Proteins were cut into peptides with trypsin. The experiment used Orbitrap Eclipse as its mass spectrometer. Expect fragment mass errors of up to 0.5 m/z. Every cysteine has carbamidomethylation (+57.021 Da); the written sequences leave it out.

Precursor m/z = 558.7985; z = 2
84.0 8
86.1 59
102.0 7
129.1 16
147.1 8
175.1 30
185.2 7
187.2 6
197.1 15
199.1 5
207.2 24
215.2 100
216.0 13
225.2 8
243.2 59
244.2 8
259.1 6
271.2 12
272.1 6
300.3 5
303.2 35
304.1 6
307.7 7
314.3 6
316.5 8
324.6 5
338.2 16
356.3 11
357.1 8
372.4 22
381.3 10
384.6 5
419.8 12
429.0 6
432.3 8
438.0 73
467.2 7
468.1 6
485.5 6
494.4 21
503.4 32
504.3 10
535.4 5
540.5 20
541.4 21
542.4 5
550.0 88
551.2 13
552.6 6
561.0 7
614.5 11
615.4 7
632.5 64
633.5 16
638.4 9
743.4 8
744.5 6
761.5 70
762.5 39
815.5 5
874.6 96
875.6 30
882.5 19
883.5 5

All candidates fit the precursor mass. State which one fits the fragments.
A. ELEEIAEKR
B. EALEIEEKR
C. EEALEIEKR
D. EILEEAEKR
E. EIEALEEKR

Candidate D. The number of matched b and y ions is 10 for A, 6 for B, 5 for C, 15 for D and 9 for E.

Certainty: 99%
Peaks accounted for: y1 175.1 | y2 303.2 | y3 432.3 | y4 503.4 | y5 632.5 | y6 761.5 | y6++ 381.3 | y7 874.6 | y7++ 438.0 | y8++ 494.4 | b2 243.2 | b3 356.3 | b5 614.5 | y6-H2O 743.4 | y6-H2O++ 372.4 | b2-H2O 225.2 | b3-H2O 338.2 | b4-H2O 467.2 | a1 102.0 | a2 215.2 | precursor-H2O++ 550.0 | imm L/I 86.1 | y4 isotope 504.3 | y5 isotope 633.5 | y6 isotope 762.5 | y7 isotope 875.6